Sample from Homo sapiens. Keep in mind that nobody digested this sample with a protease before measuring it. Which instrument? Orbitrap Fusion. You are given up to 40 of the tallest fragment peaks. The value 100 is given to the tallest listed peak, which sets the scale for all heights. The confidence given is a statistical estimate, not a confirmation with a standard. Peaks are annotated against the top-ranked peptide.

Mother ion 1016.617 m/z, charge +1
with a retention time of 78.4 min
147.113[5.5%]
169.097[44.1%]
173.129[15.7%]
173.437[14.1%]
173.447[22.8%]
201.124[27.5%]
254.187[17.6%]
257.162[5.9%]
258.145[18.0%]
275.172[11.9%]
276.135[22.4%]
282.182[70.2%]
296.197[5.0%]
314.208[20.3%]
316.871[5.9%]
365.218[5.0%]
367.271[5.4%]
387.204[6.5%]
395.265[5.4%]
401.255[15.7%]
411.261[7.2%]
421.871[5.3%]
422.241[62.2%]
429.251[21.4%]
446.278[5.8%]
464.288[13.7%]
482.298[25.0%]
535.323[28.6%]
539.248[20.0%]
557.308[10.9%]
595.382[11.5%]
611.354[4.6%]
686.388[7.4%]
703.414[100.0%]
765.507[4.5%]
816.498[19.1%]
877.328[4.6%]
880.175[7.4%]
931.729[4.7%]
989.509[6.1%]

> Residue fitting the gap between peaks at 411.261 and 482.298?
The step is 71.037; alanine (A) has residue mass 71.037 and matches it.

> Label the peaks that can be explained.
147.113 = y1; 275.172 = y2; 422.241 = y3; 535.323 = y4; 703.414 = y6; 816.498 = y7; 201.124 = b2; 314.208 = b3; 411.261 = b4; 482.298 = b5; 595.382 = b6; 257.162 = y2-H2O; 686.388 = y6-NH3; 464.288 = b5-H2O; 173.129 = a2; 169.097 = int PA; 276.135 = int FQ; 282.182 = int LPA; 395.265 = int ILPA; 429.251 = int PAIF; 557.308 = int PAIFQ

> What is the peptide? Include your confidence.
1. SILPAIFQK, probability 99%

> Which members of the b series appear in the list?
b2, b3, b4, b5 and b6.

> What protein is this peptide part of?
Transmembrane protein 41B (TMEM41B, Q5BJD5), residues 276 to 284.